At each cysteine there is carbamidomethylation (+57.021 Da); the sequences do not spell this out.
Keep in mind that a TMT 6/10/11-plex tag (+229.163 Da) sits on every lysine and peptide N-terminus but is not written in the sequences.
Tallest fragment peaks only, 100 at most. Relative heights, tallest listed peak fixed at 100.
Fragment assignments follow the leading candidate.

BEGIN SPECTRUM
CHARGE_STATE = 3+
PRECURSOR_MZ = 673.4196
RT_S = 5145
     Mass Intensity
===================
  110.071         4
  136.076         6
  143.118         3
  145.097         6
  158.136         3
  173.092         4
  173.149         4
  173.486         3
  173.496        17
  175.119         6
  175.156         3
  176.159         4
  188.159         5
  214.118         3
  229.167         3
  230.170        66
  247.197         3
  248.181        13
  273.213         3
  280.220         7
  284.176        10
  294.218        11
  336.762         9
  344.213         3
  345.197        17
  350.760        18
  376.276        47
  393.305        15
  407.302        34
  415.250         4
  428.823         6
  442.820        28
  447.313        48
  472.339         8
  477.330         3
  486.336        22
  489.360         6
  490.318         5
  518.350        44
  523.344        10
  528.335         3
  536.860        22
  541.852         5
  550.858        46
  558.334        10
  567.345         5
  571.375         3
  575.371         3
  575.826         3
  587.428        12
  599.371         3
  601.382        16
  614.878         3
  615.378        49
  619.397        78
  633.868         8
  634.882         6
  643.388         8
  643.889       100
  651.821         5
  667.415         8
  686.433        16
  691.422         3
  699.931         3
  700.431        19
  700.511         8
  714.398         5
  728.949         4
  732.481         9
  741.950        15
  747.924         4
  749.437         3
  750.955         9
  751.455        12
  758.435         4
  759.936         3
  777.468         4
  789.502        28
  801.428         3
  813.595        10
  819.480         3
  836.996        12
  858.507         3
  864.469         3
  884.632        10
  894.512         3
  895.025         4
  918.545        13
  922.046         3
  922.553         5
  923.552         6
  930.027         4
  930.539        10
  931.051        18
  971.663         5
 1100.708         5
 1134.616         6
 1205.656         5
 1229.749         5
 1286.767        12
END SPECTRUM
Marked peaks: 376.276 is y(1), 447.313 is y(2), 518.350 is y(3), 619.397 is y(4), 732.481 is y(5), 789.502 is y(6), 918.545 is y(7), 1134.616 is y(9), 1205.656 is y(10), 587.428 is b(1), 294.218 is b(1)++, 700.511 is b(2), 350.760 is b(2)++, 813.595 is b(3), 407.302 is b(3)++, 884.632 is b(4), 442.820 is b(4)++, 971.663 is b(5), 486.336 is b(5)++, 1100.708 is b(6), 550.858 is b(6)++, 1229.749 is b(7), 615.378 is b(7)++, 1286.767 is b(8), 643.889 is b(8)++, 700.431 is b(9)++, 750.955 is b(10)++, 601.382 is y(4)-H2O, 477.330 is b(5)-H2O++, 541.852 is b(6)-H2O++, 634.882 is b(8)-H2O++, 691.422 is b(9)-H2O++, 741.950 is b(10)-H2O++, 777.468 is b(11)-H2O++, 667.415 is prec-H2O+++, 145.097 is TA-CO internal, 173.092 is TA internal, 230.170 is intact tag, 751.455 is b(10)++ isotope
Top candidate: KLLASEEGITAAK - very high
Mods: only the fixed ones | Elemental formula: C82[13C]12H163N18[15N]3O26 | Mass error: -1.1 ppm | Intensity explained: 69% | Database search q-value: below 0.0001 | Residues whose order the peaks leave open: none

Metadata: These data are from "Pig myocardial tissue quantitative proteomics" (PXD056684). Sample: Sus scrofa domesticus. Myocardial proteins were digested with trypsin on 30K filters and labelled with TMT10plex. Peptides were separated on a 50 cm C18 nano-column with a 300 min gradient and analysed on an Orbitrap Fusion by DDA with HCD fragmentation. Experimental condition: strain: Large White; material: myocardial tissue. The digesting enzyme was trypsin. Tandem mass spectra were obtained on Orbitrap Fusion by means of HCD fragmentation.